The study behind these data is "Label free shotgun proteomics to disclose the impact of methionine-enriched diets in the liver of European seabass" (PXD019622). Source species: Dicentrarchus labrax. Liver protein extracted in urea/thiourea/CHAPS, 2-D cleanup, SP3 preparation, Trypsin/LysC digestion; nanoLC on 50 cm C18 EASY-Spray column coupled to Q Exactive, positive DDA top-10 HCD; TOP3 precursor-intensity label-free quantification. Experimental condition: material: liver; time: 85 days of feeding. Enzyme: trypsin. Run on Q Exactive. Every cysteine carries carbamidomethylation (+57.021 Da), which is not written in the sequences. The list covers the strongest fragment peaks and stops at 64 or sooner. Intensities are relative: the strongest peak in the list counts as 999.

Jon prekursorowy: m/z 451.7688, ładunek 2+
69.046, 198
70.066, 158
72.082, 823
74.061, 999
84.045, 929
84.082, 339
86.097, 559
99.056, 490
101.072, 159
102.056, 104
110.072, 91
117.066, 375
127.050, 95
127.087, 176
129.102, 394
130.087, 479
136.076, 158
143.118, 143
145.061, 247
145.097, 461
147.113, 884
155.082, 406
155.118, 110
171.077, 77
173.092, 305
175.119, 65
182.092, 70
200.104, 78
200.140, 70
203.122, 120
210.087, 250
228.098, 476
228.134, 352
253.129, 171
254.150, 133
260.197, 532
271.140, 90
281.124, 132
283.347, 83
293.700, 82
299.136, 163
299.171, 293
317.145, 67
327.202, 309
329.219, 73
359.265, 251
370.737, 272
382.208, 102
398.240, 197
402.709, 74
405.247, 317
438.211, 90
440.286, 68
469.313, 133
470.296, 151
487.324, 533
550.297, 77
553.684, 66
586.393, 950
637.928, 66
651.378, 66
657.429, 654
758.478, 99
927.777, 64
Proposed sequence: GSTAVQVLK (99%)
PTMs: none; Precursor error: -0.3 ppm; Intensity explained: 78%; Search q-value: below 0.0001; From protein: Solute carrier family 25 member 3 (slc25a3a, A0A8C4EJT0); Residues: 291-299; Species: Dicentrarchus labrax; Neutral mass: 901.523 Da
Fragment ions:
  147.11 y1
  260.20 y2
  359.27 y3
  487.32 y4
  586.39 y5
  293.70 y5++
  657.43 y6
  329.22 y6++
  758.48 y7
  145.06 b2
  317.15 b4
  129.10 y1-H2O
  130.09 y1-NH3
  469.31 y4-H2O
  470.30 y4-NH3
  370.74 y7-H2O++
  127.05 b2-H2O
  228.10 b3-H2O
  299.14 b4-H2O
  117.07 a2
  145.10 internal TA-CO
  155.08 internal TA-H2O
  173.09 internal TA
  200.14 internal VQ-CO
  228.13 internal VQ
  299.17 internal AVQ
  327.20 internal VQV
  398.24 internal AVQV
  440.29 internal VQVL
  72.08 immonium V
  74.06 immonium T
  84.05 immonium Q-NH3
  84.08 immonium K-NH3
  86.10 immonium L/I
  101.07 immonium Q